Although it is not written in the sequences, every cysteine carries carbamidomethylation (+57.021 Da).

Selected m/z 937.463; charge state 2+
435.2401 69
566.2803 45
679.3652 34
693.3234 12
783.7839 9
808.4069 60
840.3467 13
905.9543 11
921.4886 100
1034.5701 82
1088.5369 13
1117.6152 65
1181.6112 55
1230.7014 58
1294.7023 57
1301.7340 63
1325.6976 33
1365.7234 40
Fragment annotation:
y3 435.2401
y4 566.2803
y5 679.3652
y6 808.4069
y7 921.4886
y8 1034.5701
y9 1181.6112
y10 1294.7023
y11 1365.7234
b6 693.3234
b7 840.3467
y9-CH4SO 1117.6152
y10-CH4SO 1230.7014
y11-CH4SO 1301.7340
Best match: SYEEALM(ox)ILELMPYR
Reliability: 99%
Molecular formula: C84H132N18O26S2
Intensity explained: 92%
Cleavages seen: 9 of 14
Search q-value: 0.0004
Organism: Arabidopsis thaliana
Neutral mass: 1872.911 Da

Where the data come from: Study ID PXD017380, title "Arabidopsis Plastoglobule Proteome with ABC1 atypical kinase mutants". The sample was obtained from Arabidopsis thaliana. Conditions of this sample: strain: Col-0; time: 2.5 weeks growth; medium: soil, 16 hour photoperiod. Protease used: trypsin. Mass spectrometer: Q Exactive.